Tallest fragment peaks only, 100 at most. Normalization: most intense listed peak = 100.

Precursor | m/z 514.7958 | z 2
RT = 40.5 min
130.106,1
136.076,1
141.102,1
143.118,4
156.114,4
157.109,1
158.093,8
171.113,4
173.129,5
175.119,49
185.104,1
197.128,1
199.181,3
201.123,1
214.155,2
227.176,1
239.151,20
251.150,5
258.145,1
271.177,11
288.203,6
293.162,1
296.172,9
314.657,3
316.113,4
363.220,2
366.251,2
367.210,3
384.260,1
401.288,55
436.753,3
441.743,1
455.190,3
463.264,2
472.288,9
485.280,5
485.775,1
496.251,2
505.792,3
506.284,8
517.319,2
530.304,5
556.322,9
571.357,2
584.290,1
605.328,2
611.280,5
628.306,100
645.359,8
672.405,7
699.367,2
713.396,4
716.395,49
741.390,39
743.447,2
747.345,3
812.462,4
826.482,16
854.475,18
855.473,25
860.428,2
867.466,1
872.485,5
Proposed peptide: [+57.0215]-VRAEDLLR [high, 90%]
Formula: C43H77N15O14
Theoretical neutral mass: 1027.5774 Da
Error: -0.4 ppm
Cleavages seen: 6 of 7
Neutral mass: 1027.577 Da
Order not shown by the fragments: E4-D5
Fragment matches:
| m/z | ion |
|---|---|
| 157.109 | y1-H2O |
| 158.093 | y1-NH3 |
| 175.119 | y1 |
| 199.181 | internal LL-CO |
| 227.176 | internal LL |
| 271.177 | y2-NH3 |
| 288.203 | y2 |
| 296.172 | b2-NH3 |
| 314.657 | b5^2 |
| 316.113 | internal AED |
| 367.210 | b3-NH3 |
| 384.260 | y3-NH3 |
| 401.288 | y3 |
| 436.753 | y7^2 |
| 496.251 | b4-NH3 |
| 505.792 | precursor-H2O^2 |
| 506.284 | precursor-NH3^2 |
| 611.280 | b5-NH3 |
| 628.306 | b5 |
| 645.359 | y5 |
| 699.367 | y6-NH3 |
| 713.396 | a6 |
| 716.395 | y6 |
| 741.390 | b6 |
| 826.482 | a7 |
| 854.475 | b7 |
| 855.473 | y7-NH3 |

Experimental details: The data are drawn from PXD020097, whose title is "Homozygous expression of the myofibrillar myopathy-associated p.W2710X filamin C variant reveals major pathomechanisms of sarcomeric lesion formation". Material from Mus musculus was analysed. Experimental condition: material: soleus muscle fiber sarcoplasm, laser-microdissected; extract: tryptic digest. The digest was prepared with trypsin. Instrument | Q Exactive.